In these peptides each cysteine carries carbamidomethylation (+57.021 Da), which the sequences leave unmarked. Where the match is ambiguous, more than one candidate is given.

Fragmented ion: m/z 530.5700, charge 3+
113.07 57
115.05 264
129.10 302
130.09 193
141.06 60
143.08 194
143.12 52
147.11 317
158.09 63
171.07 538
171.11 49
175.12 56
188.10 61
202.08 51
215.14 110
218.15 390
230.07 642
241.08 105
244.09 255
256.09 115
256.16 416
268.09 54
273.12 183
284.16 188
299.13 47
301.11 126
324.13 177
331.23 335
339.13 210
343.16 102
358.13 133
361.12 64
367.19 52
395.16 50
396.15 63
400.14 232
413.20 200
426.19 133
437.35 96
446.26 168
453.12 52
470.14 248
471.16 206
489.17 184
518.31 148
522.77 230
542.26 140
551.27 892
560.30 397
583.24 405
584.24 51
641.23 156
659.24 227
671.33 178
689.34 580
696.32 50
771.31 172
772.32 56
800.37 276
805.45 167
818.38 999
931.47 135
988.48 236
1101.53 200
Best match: GGDAGMP(+15.99)GIEENDLAK (90%) or GGDAGM(+15.99)PGIEENDLAK (10%)
Formula: C64H104N18O27S
Calculated mass: 1588.7039 Da
Error: -9.9 ppm
Bonds covered: 14 of 15
Neutral mass: 1588.688 Da
Ions assigned, assuming the first: b2 (115.05) | y1-H2O (129.10) | y1-NH3 (130.09) | internal P(+15.99)G-CO (143.08) | internal GI-CO (143.12) | y1 (147.11) | internal P(+15.99)G (171.07) | internal GI (171.11) | a3 (202.08) | y2 (218.15) | b3 (230.07) | internal EN (244.09) | a4 (273.12) | internal P(+15.99)GI (284.16) | b4 (301.11) | y3 (331.23) | internal NDL (343.16) | b5 (358.13) | y4 (446.26) | b6-H2O (471.16) | b6 (489.17) | y10-H2O(2+) (542.26) | y10(2+) (551.27) | y5 (560.30) | b8-H2O (641.23) | b8 (659.24) | y6-H2O (671.33) | y6 (689.34) | b9 (772.32) | y7-H2O (800.37) | y7 (818.38) | y8 (931.47) | y9 (988.48) | y10 (1101.53)

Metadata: Sample source (organism): Homo sapiens. Proteolysis: trypsin. Fragmentation mode: HCD.